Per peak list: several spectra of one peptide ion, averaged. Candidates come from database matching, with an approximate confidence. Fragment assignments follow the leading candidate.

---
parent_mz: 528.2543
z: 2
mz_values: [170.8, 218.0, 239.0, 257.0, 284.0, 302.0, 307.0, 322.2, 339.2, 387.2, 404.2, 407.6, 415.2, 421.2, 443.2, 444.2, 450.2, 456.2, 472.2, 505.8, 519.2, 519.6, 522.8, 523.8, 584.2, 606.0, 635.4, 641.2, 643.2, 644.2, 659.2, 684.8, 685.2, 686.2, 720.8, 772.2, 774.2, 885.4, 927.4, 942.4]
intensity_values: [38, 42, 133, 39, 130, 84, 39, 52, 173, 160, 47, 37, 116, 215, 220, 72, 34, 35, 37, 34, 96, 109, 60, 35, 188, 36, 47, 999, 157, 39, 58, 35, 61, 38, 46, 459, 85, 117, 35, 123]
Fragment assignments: 641.2 y5+; 772.2 y6+; 443.2 y7++; 421.2 y3+; 584.2 y4+; 942.4 y8+; 885.4 y7+; 415.2 b4+; 519.2 prec-H2O++; 635.4 b6+; 404.2 y3-NH3+; 307.0 y2+; 472.2 b5+
Call: IGLMGYNC(cam)K (high, 99%)
PTMs: carbamidomethylation on C8 | Calculated monoisotopic mass: 1054.4940 Da

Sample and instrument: The biological source of the sample is Danio rerio. Ion dissociation was performed by CID. The fragment scans are low resolution (about ±0.5 m/z).